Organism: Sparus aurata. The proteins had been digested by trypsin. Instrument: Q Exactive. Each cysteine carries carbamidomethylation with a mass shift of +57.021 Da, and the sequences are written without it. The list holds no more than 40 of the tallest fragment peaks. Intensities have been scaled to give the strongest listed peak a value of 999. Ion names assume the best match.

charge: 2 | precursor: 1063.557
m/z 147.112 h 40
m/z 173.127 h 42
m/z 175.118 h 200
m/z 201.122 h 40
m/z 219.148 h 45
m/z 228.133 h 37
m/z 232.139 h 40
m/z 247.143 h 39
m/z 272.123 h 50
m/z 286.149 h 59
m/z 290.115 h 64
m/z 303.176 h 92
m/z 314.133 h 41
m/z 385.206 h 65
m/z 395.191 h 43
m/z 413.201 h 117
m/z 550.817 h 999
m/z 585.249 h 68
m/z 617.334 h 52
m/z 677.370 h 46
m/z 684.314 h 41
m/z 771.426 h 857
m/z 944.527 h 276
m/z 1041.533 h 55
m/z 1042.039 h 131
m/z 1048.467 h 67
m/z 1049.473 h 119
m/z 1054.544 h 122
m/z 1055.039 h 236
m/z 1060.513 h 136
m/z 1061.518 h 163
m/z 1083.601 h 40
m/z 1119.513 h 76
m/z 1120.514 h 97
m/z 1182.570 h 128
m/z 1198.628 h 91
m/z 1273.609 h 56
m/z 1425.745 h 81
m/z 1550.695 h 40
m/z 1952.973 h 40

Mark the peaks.
175.12 y1 +R | 232.14 y2 +G | 303.18 y3 +A | 677.37 y6 +FNI | 944.53 y9 +PGI | 550.82 y10++ +R | 771.43 y14++ | 314.13 b3 +[Gln->pyro-Glu]-QTT | 413.20 b4 +V | 585.25 b6 +GD | 684.31 b7 +V | 1182.57 b11 | 286.15 y3-NH3 | 1083.60 y10-NH3 | 1198.63 y11-NH3 | 1425.75 y13-NH3 | 395.19 b4-H2O | 385.21 a4 | 1054.54 p-H2O++ | 1055.04 p-NH3++ | 173.13 int TV-CO | 201.12 int TV | 228.13 int NI | 272.12 int VGD

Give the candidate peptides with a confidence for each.
[Gln->pyro-Glu]-QTTVGDVNIDRPGIFNIAGR - 0.99

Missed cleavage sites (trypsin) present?
None present.

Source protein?
Diazepam binding inhibitor, acyl-CoA binding protein (LOC115576979, A0A671YYQ8), residues 33 to 52.